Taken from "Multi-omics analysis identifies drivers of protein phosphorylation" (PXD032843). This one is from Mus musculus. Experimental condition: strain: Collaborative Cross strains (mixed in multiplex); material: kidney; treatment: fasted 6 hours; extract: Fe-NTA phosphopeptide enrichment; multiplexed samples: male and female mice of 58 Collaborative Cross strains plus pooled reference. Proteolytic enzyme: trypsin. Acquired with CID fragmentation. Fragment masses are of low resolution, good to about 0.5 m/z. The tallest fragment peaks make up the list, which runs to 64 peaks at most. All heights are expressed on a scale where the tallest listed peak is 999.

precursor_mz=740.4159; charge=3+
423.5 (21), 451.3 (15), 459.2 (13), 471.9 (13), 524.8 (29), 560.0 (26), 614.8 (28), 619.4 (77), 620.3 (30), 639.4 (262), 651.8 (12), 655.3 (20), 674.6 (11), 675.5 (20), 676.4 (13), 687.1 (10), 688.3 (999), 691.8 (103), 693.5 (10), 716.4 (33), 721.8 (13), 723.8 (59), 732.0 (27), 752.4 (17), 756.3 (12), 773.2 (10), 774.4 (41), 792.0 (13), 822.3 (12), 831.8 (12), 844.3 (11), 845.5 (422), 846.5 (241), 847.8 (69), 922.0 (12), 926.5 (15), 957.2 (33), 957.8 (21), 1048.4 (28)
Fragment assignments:
mz,ion
619.4,y3 +PAK[TMTpro]
639.4,y9++
688.3,y10++ +P
675.5,b4
774.4,b5 +V
845.5,b6 +A
560.0,b9-H2O++
691.8,b11-H2O++
620.3,y3 isotope
846.5,b6 isotope
Potential peptides:
- [TMTpro]-EAVAVAPPPS[Phospho]PSLPAK[TMTpro] (0.90)
- [TMTpro]-EAVAVAPPPSPS[Phospho]LPAK[TMTpro] (0.10)
Modifications: a TMTpro tag on the N-terminus, phosphorylation on S10 and a TMTpro tag on K16
Elemental formula: C86[13C]14H166N19[15N]4O30P
Error: -0.0 ppm
Intensity explained: 79%
Backbone bonds with an ion: 5 of 15
Protein's organism: Mus musculus
Order taken from the database: E1-A4, P8-L13, P14-K16